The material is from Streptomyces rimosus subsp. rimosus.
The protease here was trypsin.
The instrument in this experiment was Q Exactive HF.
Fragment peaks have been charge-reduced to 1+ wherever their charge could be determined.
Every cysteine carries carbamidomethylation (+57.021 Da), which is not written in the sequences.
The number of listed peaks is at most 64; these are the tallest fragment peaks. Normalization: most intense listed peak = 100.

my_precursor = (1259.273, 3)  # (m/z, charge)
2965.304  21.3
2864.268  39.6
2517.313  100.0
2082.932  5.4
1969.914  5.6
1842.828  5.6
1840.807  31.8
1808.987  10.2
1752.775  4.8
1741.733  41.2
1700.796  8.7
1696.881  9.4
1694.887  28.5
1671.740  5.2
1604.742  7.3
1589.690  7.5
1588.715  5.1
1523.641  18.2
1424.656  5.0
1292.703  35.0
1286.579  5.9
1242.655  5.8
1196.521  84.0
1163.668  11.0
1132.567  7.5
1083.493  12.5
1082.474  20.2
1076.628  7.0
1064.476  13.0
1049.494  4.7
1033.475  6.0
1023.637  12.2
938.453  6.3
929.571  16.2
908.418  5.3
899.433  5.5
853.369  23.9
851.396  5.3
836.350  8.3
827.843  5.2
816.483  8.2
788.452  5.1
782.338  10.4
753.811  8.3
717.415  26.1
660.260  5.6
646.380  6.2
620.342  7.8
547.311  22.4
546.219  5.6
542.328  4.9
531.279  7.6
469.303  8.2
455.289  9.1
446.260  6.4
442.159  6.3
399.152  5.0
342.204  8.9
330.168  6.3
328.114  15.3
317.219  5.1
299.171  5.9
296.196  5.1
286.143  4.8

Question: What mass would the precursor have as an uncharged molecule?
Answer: Computed: 3774.797 Da. Method: (m/z − 1.00728) × 3.

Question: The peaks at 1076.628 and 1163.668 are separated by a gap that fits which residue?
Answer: A gap of 87.040 fits serine (S), residue mass 87.032.

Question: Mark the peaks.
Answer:
317.22  y3 +VAK
446.26  y4 +E
547.31  y5 +T
646.38  y6 +V
717.42  y7 +A
816.48  y8 +V
929.57  y9 +I
1076.63  y10 +F
1163.67  y11 +S
1292.70  y12 +E
1694.89  y16
782.34  b7
853.37  b8 +A
1082.47  b10 +TQ
1196.52  b11 +N
1523.64  b14 +PDD
1741.73  b16 +FA
1840.81  b17 +V
399.15  b4-H2O
1064.48  b10-H2O
753.81  b14-NH3++
299.17  internal AVQ
328.11  internal PDD
330.17  internal SIE
442.16  internal NPDD
546.22  internal PDDFA

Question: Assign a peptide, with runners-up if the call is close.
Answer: (+42.01)-SDATLHDATQNPDDFAVQISDSIESFIVAVTEVAK, confident

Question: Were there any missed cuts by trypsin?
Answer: No missed cleavages.